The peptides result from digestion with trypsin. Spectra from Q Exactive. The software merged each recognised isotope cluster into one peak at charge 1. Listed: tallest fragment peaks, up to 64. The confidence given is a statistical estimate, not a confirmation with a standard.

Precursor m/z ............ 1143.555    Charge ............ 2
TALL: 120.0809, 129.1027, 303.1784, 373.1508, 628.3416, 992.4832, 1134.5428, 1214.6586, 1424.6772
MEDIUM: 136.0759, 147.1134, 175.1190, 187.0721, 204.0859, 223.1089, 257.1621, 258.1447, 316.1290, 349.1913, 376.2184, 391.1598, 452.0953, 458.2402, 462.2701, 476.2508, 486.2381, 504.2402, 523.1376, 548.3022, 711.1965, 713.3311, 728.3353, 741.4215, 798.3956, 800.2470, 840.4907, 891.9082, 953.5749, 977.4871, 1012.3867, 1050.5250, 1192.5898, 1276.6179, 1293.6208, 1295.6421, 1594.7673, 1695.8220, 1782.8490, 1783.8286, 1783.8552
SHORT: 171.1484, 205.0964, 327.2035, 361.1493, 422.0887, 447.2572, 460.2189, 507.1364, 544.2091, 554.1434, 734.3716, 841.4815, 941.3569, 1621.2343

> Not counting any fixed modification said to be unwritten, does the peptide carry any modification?
Yes. What should be reported: carbamidomethylation on H14.

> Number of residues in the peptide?
Residue count: 21.

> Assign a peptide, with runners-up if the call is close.
EGFGISTGLMTTVH[Carbamidomethyl]SYTATQK, probability 90%

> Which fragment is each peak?
ion	m/z
immonium F	120.0809
y1-H2O	129.1027
immonium Y	136.0759
y1	147.1134
b2	187.0721
internal-GF	205.0964
y2-H2O	257.1621
y2-NH3	258.1447
b3-H2O	316.1290
b4-H2O	373.1508
y3	376.2184
b4	391.1598
y4	447.2572
a5	476.2508
b5-H2O	486.2381
b5	504.2402
y5	548.3022
y7	798.3956
y8	992.4832
y19^2	1050.5250
prec-H2O^2	1134.5428
y10	1192.5898
b13-H2O	1276.6179
y11	1293.6208
y12	1424.6772
y14	1594.7673
y15	1695.8220
y16	1782.8490
y16 13C	1783.8552

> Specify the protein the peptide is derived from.
Glyceraldehyde-3-phosphate dehydrogenase, glycosomal (P22512), residues 181 to 201 (shared; other genes: 1).

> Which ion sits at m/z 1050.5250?
m/z 1050.5250: y19^2, the last 19 residues (FGISTGLMTTVHSYTATQK), charge 2+.

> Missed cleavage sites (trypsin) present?
The peptide contains none.